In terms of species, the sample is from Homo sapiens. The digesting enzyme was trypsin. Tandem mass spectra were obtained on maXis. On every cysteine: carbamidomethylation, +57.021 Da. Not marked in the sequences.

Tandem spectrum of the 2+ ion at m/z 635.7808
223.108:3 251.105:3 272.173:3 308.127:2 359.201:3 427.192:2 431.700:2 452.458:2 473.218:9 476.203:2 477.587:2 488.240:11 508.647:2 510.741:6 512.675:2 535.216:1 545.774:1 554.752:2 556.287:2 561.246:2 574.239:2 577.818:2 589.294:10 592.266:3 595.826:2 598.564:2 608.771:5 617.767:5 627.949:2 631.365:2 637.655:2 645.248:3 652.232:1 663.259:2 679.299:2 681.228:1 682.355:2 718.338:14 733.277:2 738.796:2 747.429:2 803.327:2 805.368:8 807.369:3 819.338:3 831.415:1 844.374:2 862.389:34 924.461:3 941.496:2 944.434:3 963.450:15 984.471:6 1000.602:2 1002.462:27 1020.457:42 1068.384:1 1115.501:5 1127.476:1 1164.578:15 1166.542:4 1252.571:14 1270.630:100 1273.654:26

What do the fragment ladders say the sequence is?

With a charge of 2+, the precursor at m/z 635.7808 amounts to 1269.547 Da as a neutral molecule.

Beginning at water plus a proton (19.018), read the y ions from the C-terminus:
y2 272.173: +253.155 = tentatively P + R, order unknown
y3 359.201: +87.028 = S
y4 488.240: +129.039 = E
y5 589.294: +101.054 = T
y6 718.338: +129.044 = E
y7 805.368: +87.030 = S
y8 862.389: +57.021 = G
y9 963.450: +101.061 = T
y10 1020.457: +57.007 = G
MH+ minus the last y ion: 250.10 = tentatively S + Y, order unknown

b series | from N-terminus | start H+ (1.007):
b2 251.105: +250.098 = tentatively S + Y, order unknown
b3 308.127: +57.022 = G

Reading, N- to C-terminus: <250.098>GTGSETES<253.155> (unresolved stretches are given as masses).

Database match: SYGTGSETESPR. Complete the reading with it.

- SY: calculated 250.095, observed 250.098
- PR: calculated 253.154, observed 253.155
Calculated mass 1269.547 Da; observed 1269.547 Da.

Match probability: 99%
Fragment annotation: a2 223.108, b2 251.105, y2 272.173, b3 308.127, y3 359.201, y8 2+ 431.700, y9-H2O 2+ 473.218, y4 488.240, y10 2+ 510.741, b6-H2O 535.216, y5 589.294, y11 2+ 592.266, y6 718.338, y7 805.368, y8-H2O 844.374, y8 862.389, y9 963.450, y10-H2O 1002.462, y10 1020.457